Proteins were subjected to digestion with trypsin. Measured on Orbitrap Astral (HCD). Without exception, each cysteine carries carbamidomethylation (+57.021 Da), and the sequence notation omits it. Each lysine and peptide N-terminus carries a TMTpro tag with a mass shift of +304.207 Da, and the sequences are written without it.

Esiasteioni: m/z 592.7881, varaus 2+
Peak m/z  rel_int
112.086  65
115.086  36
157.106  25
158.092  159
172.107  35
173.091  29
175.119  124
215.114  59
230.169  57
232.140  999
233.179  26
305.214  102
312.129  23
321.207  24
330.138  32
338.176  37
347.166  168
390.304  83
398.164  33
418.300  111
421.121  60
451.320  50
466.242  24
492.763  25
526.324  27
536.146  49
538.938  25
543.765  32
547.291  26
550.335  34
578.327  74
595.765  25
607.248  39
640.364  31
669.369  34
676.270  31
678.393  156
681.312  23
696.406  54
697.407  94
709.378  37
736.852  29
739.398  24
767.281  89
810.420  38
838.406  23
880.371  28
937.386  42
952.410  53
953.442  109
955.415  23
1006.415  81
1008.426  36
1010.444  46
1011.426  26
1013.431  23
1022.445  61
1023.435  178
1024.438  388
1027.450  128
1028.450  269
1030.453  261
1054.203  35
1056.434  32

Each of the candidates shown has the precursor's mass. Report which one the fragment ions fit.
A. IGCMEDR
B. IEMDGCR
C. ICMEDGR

Answer: C
The b and y ions that match come to 4 for A, 5 for B and 11 for C.

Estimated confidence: 0.99
Identified fragments: 232.140 [y2]; 347.166 [y3]; 158.092 [y1-NH3]; 175.119 [y1]; 418.300 [b1]; 953.442 [b5]; 305.214 [cleaved tag]; 767.281 [y6]; 390.304 [a1]; 578.327 [b2]; 112.086 [imm. R-NH3]; 421.121 [int(CME)]; 215.114 [y2-NH3]; 536.146 [int(CMED)]; 1010.444 [b6]; 607.248 [y5]; 810.420 [a4]; 709.378 [b3]; 550.335 [a2]; 330.138 [y3-NH3]; 838.406 [b4]